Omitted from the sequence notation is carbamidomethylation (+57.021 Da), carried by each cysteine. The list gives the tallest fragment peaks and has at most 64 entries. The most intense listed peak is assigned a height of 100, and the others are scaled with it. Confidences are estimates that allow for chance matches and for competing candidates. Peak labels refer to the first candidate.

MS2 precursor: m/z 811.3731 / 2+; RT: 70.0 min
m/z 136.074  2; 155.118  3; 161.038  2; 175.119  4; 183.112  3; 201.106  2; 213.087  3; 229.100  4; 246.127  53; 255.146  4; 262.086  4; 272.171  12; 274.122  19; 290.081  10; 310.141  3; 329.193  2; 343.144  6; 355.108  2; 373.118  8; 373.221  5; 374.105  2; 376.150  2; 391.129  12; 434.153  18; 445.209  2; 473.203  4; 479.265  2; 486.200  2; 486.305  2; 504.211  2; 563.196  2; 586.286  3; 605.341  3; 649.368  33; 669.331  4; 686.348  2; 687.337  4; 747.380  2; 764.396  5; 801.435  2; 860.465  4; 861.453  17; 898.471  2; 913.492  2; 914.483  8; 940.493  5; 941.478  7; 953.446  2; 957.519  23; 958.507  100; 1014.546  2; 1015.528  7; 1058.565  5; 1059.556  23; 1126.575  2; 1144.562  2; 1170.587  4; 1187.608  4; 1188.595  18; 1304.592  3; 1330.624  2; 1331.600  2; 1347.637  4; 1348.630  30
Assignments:
175.119  y1
272.171  y2
373.221  y3
486.305  y4
649.368  y5
764.396  y6
861.453  y7
958.507  y8
1059.556  y9
1188.595  y10
1348.630  y11
274.122  b2
434.153  b3
563.196  b4
255.146  y2-17
940.493  y8-18
941.478  y8-17
1170.587  y10-18
586.286  y10-17^2
1330.624  y11-18
1331.600  y11-17
246.127  a2
213.087  int(PN(+0.98))
262.086  int(CE-28)
290.081  int(CE)
310.141  int(PPN(+0.98))
373.118  int(CET-18)
376.150  int(PN(+0.98)Y)
391.129  int(CET)
473.203  int(PPN(+0.98)Y)
504.211  int(LCET)
687.337  int(PPN(+0.98)YLT)
136.074  imm Y
Likeliest peptide: CLCETPPN(+0.98)YLTPR
Probability correct: 99%
Mods: deamidation on N8
Molecular formula: C69H108N18O23S2
Explained intensity: 79%
Backbone bonds with an ion: 11 of 12
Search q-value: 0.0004
Source protein: Cytosol aminopeptidase (g.23098, A0A1B6G7K8)
Protein positions: 192-204
Neutral mass: 1620.732 Da
Residues whose order the peaks leave open: C1-L2

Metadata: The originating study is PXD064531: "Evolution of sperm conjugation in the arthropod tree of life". Experimental condition: organism: Cuerna striata; material: spermatostyles (pooled from several males); extract: SDS-PAGE gel slice, in-gel tryptic digest; fraction: gel slice 3. The protease here was trypsin. The experiment used Orbitrap Fusion Lumos as its mass spectrometer.